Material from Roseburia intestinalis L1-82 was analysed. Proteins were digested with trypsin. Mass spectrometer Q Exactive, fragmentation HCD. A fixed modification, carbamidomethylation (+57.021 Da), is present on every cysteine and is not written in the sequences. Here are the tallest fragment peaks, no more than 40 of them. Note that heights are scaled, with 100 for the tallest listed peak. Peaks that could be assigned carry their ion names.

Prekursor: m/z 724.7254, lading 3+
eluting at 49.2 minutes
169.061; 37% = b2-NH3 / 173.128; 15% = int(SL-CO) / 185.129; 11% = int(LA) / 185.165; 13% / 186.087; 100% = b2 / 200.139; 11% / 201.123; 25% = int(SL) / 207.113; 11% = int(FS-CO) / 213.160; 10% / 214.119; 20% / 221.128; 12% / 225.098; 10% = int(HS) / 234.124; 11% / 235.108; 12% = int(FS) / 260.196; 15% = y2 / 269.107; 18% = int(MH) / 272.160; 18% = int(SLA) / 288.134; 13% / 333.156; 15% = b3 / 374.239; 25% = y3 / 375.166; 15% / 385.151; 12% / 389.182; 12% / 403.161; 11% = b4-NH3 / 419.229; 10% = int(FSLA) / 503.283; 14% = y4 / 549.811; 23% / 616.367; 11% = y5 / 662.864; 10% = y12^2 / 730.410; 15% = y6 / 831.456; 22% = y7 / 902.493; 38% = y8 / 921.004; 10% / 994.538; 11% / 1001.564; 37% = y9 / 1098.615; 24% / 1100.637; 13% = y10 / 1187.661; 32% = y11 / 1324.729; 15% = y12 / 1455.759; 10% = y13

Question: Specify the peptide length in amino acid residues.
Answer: Number of residues: 20.

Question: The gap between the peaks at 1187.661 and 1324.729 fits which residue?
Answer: Subtraction gives 137.068, which matches the residue mass of histidine (H) (137.059).

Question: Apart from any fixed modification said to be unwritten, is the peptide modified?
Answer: Negative.

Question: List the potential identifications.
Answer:
* ANFSLAIMHSVVATNLENLK - 99%

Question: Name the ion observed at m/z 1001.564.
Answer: The ion observed at m/z 1001.564 is y9. It represents the last 9 residues (VATNLENLK), charge 1+.

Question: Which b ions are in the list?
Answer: b2 and b3.

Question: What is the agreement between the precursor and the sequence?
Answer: The error is +6.2 ppm, given a calculated m/z of 724.7209.

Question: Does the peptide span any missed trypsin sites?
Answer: There are none.